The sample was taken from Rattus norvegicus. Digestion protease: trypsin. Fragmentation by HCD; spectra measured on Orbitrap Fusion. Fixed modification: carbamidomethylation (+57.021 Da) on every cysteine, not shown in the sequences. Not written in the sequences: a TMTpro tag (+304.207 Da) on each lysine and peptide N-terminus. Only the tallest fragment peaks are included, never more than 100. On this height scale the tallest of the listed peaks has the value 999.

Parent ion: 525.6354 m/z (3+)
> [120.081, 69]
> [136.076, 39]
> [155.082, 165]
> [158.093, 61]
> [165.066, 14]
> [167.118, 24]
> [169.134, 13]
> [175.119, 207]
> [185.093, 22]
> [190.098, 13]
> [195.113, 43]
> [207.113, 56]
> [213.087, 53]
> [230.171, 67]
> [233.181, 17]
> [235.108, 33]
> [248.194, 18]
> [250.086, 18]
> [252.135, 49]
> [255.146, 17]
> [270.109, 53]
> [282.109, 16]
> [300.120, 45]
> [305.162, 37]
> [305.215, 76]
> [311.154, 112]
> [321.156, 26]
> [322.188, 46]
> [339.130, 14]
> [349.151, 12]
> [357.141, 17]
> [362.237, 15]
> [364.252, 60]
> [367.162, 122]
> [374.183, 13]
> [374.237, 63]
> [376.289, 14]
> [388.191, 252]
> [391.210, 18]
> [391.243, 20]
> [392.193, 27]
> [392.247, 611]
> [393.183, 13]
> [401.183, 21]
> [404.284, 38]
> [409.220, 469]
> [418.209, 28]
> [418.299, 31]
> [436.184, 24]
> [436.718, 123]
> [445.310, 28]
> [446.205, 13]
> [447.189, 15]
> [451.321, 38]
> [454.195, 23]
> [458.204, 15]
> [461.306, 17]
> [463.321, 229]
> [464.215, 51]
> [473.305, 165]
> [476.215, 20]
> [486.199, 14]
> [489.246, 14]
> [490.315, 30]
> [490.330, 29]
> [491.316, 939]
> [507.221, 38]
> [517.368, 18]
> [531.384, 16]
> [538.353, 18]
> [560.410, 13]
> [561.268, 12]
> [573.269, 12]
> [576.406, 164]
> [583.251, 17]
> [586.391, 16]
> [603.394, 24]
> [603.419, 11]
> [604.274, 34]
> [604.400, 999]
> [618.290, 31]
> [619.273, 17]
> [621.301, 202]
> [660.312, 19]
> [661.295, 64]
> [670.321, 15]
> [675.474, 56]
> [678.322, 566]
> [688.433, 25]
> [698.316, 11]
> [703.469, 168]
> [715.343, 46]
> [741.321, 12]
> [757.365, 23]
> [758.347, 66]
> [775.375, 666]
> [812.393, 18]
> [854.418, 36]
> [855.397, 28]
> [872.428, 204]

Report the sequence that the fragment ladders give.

Precursor at m/z 525.6354 and 3+, hence neutral mass 1573.884 Da.

From the C-terminus, the y series, with water plus one proton (19.018) as its origin:
y1 175.119: +156.101 = R
y2 322.188: +147.069 = F
y3 409.220: +87.032 = S
y5 621.301: +212.081 = possibly D + P
y6 678.322: +57.021 = G
y7 775.375: +97.053 = P
y8 872.428: +97.053 = P
What is left from the last y ion to MH+: 702.46 = an open gap

b series | from N-terminus | start H+ (1.007):
b1 392.247: +391.240 = S with the terminal +304.21
b2 491.316: +99.069 = V
b3 604.400: +113.084 = L/I
b4 703.469: +99.069 = V

The steps fix SVLVPPG[212.081 Da]SFR, where a mass stands for residues that they leave open. L = Leu or Ile.

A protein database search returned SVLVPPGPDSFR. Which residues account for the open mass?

The gap of 212.081 is PD, calculated 212.080.
Its calculated mass is 1573.879 Da, and the precursor gives 1573.884.

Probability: 0.99
Peak labels: imm F (120.081) | int PG (155.082) | y1-NH3 (158.093) | int PP-CO (167.118) | y1 (175.119) | int PD-CO (185.093) | int PP (195.113) | int SF-CO (207.113) | int PD (213.087) | int SF (235.108) | int PPG (252.135) | int GPD (270.109) | int PDS-H2O (282.109) | int PDS (300.120) | y2-NH3 (305.162) | whole tag (305.215) | y5++ (311.154) | y2 (322.188) | int GPDS (357.141) | a1 (364.252) | int PGPD (367.162) | y7++ (388.191) | y3-H2O (391.210) | y3-NH3 (392.193) | b1 (392.247) | y3 (409.220) | y8++ (436.718) | int PDSF (447.189) | int PGPDS (454.195) | a2 (463.321) | int PPGPD (464.215) | b2-H2O (473.305) | b2 (491.316) | y4-NH3 (507.221) | a3 (576.406) | b3-H2O (586.391) | y5-NH3 (604.274) | b3 (604.400) | y5 (621.301) | y6-H2O (660.312) | y6-NH3 (661.295) | a4 (675.474) | y6 (678.322) | b4 (703.469) | y7-H2O (757.365) | y7-NH3 (758.347) | y7 (775.375) | y8-H2O (854.418) | y8-NH3 (855.397) | y8 (872.428)